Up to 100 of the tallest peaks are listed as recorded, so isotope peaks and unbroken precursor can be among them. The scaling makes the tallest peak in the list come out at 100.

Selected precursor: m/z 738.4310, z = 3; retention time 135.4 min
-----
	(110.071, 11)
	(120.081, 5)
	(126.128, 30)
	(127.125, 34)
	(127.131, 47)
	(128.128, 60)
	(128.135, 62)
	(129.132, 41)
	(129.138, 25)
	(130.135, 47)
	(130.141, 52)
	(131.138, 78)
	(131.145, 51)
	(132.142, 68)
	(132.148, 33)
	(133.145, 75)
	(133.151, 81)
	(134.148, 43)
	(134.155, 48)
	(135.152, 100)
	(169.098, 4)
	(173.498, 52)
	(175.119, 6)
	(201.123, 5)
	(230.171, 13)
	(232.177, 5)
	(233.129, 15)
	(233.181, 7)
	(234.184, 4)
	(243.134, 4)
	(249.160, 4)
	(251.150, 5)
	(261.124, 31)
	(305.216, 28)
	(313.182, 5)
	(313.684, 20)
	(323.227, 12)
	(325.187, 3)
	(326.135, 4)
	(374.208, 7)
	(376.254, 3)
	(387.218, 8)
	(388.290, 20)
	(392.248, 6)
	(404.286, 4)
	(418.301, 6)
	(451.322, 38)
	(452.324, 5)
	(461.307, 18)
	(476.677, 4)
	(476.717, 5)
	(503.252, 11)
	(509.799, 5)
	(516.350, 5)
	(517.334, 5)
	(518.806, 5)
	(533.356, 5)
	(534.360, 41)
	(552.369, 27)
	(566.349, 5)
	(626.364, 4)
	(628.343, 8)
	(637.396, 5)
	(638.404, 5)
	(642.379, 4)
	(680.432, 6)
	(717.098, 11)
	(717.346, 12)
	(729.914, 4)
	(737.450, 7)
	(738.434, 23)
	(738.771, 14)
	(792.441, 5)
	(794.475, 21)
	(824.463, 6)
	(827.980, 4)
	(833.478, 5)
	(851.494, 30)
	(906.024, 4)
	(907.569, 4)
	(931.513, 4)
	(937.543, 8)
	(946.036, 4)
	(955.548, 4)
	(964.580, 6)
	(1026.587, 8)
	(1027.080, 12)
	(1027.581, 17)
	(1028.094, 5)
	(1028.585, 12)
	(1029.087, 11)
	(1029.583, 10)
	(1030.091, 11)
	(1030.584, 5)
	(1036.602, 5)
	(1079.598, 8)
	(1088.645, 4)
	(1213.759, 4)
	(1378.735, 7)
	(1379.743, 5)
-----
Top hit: TK[TMTpro]PYIQVDIGGGQTK[TMTpro]
Estimated probability: 99%
Molecular formula: C87[13C]14H167N21[15N]4O29
Theoretical neutral mass: 2212.2713 Da
Explained intensity: 71%
Peak identities: 126.128 [reporter ion] | 127.125 [reporter ion] | 127.131 [reporter ion] | 128.128 [reporter ion] | 128.135 [reporter ion] | 129.132 [reporter ion] | 129.138 [reporter ion] | 130.135 [reporter ion] | 130.141 [reporter ion] | 131.138 [reporter ion] | 131.145 [reporter ion] | 132.142 [reporter ion] | 132.148 [reporter ion] | 133.145 [reporter ion] | 133.151 [reporter ion] | 134.148 [reporter ion] | 134.155 [reporter ion] | 135.152 [reporter ion] | 305.216 [cleaved tag] | 374.208 [int(PYI)] | 451.322 [y1] | 452.324 [y1 iso1] | 509.799 [b6-NH3(2+)] | 516.350 [b2-H2O] | 517.334 [b2-NH3] | 534.360 [b2] | 552.369 [y2] | 680.432 [y3] | 729.914 [b11-H2O(2+)] | 738.434 [p(3+)] | 738.771 [p(3+) iso1] | 794.475 [b4] | 833.478 [y6-H2O] | 851.494 [y6] | 907.569 [b5] | 964.580 [y7] | 1079.598 [y8]

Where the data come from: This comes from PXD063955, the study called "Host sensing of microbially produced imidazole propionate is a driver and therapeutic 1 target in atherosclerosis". The sample analysed here came from Mus musculus. Protease used: trypsin. Instrument: Orbitrap Fusion (fragmentation by HCD).